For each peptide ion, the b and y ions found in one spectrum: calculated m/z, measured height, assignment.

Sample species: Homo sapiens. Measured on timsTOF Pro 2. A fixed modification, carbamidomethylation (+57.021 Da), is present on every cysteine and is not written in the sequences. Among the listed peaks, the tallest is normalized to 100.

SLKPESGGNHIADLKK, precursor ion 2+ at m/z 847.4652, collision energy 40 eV
(388.292,49) [y3]
(503.319,16) [y4]
(555.314,34) [b5]
(642.346,77) [b6]
(687.440,25) [y6]
(1007.490,25) [b10]
(1052.585,100) [y10]
(1306.639,95) [b13]
(1365.712,62) [y13]

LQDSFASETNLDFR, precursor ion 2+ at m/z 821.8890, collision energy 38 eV
(242.150,100) [b2]
(322.187,30) [y2]
(357.177,31) [b3]
(437.214,28) [y3]
(444.209,54) [b4]
(664.341,11) [y5]
(765.389,24) [y6]
(878.389,11) [b8]
(894.432,33) [y7]
(981.464,34) [y8]
(1052.501,67) [y9]
(1093.480,43) [b10]
(1199.569,23) [y10]
(1286.601,26) [y11]
(1401.628,41) [y12]
(1529.687,13) [y13]

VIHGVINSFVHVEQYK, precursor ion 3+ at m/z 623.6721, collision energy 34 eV
(310.176,27) [y2]
(350.219,72) [b3]
(367.221,24) [b7++]
(402.206,97) [y6++]
(407.240,59) [b4]
(438.235,45) [y3]
(451.740,48) [y7++]
(484.272,64) [b9++]
(506.309,36) [b5]
(567.277,100) [y4]
(619.393,48) [b6]
(625.812,42) [y10++]
(666.346,72) [y5]
(731.888,10) [y12++]
(733.436,30) [b7]
(760.399,38) [y13++]
(803.405,47) [y6]
(820.468,51) [b8]
(828.928,20) [y14++]
(902.473,10) [y7]
(1049.542,32) [y8]
(1066.604,11) [b10]
(1136.573,10) [y9]
(1250.616,45) [y10]
(1363.700,10) [y11]